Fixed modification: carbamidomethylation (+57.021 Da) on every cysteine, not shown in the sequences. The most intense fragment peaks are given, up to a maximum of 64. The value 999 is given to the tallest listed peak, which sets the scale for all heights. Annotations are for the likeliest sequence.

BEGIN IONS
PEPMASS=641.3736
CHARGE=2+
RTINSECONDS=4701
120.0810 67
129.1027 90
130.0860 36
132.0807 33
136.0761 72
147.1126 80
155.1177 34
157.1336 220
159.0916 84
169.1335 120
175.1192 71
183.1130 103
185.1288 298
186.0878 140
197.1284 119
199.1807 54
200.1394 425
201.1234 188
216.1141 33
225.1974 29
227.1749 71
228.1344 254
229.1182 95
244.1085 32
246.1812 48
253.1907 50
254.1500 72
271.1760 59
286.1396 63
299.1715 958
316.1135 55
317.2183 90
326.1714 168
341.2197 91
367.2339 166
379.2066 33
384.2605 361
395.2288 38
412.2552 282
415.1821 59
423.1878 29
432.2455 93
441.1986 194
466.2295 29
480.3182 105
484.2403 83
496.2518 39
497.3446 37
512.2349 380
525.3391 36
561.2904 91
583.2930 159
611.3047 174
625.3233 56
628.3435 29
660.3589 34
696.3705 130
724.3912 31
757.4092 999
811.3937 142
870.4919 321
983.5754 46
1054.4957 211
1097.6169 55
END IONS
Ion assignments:
147.1126 y1
246.1812 y2
317.2183 y3
432.2455 y4
561.2904 y5
660.3589 y6
757.4092 y7
379.2066 y7^2+
870.4919 y8
983.5754 y9
1097.6169 y10
185.1288 b2
299.1715 b3
412.2552 b4
525.3391 b5
129.1027 y1-H2O
130.0860 y1-NH3
395.2288 b4-NH3
157.1336 a2
271.1760 a3
384.2605 a4
497.3446 a5
169.1335 int. PV-CO
186.0878 int. AN
197.1284 int. PV
199.1807 int. II-CO
200.1394 int. NI-CO
201.1234 int. VE-CO
227.1749 int. II
228.1344 int. NI
229.1182 int. VE
286.1396 int. DAV
316.1135 int. EDA
326.1714 int. PVE
341.2197 int. NII
415.1821 int. VEDA
441.1986 int. PVED
512.2349 int. PVEDA
611.3047 int. PVEDAV
Peptide call: LANIIPVEDAVK
Est. probability: 99%
Modified residues: none
Elemental formula: C58H100N14O18
Error: -1.1 ppm
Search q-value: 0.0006

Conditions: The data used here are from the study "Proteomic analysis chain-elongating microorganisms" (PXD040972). Conditions of this sample: organism: Clostridium kluyveri-dominated enrichment culture; material: cell pellet; medium: mineral medium. Protease for the digest: trypsin. Mass spectrometer: Q Exactive. Fragmentation method: HCD.